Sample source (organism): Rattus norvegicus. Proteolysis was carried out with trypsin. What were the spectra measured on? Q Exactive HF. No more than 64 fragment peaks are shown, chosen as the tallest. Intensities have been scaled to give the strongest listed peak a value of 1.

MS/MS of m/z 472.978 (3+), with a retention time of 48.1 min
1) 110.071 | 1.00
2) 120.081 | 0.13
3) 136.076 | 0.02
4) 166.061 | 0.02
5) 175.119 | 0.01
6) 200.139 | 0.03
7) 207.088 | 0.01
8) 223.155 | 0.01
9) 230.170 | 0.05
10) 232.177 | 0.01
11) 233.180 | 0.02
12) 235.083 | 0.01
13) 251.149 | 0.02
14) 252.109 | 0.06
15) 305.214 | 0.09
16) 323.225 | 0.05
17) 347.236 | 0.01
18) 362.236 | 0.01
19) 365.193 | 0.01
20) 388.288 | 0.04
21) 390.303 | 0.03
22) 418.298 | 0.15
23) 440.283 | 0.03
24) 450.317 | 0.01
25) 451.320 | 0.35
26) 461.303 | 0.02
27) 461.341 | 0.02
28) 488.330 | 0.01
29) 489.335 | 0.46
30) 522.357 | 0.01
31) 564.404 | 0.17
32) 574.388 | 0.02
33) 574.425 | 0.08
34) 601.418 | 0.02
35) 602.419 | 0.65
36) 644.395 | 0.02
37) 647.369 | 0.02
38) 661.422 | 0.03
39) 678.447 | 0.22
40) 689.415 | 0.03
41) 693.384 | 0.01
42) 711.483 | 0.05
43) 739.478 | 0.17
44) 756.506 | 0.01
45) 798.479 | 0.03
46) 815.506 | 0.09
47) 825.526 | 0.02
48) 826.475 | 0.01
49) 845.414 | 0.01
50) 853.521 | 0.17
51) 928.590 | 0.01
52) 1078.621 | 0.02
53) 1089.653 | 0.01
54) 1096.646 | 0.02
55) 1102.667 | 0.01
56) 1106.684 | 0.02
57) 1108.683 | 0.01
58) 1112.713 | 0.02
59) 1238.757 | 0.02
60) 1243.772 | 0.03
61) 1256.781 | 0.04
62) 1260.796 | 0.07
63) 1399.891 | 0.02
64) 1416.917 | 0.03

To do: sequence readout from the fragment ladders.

A precursor at m/z 472.978 with charge 3+ means a neutral mass of 1415.912 Da.

y series, C-terminal end first, starting from the mass of water plus a proton (19.018):
y1 451.320: +432.302 = K(+304.21)
y2 564.404: +113.084 = L/I
y3 678.447: +114.043 = N
y4 815.506: +137.059 = H
y5 928.590: +113.084 = L/I
MH+ exceeds the last y ion by 488.33, corresponding to perhaps A + L/I, after taking off the terminal +304.21 (order unknown)

b series from the N-terminal end, starting value H+ (1.007):
b1 418.298: +417.291 = L/I with the terminal +304.21
b2 489.335: +71.037 = A
b3 602.419: +113.084 = L/I
b4 739.478: +137.059 = H
b5 853.521: +114.043 = N
Going from the last b ion to the whole peptide (MH+ minus water): 545.39 = perhaps K(+304.21) + L/I (order unknown)

The matching peptide is [+304.2071]-LALHNIK[+304.2071]; 1415.911 Da is its calculated mass. The masses do not tell L from I, so that choice is not read from the ladders.

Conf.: 99%
Assigned peaks:
m/z 110.071: imm H
m/z 223.155: int(LH-CO)
m/z 251.149: int(LH)
m/z 252.109: int(HN)
m/z 305.214: intact tag
m/z 365.193: int(LHN)
m/z 390.303: a1
m/z 418.298: b1
m/z 451.320: y1
m/z 461.341: a2
m/z 489.335: b2
m/z 564.404: y2
m/z 574.425: a3
m/z 602.419: b3
m/z 661.422: y3-NH3
m/z 678.447: y3
m/z 711.483: a4
m/z 739.478: b4
m/z 798.479: y4-NH3
m/z 815.506: y4
m/z 825.526: a5
m/z 853.521: b5
m/z 928.590: y5
m/z 1416.917: precursor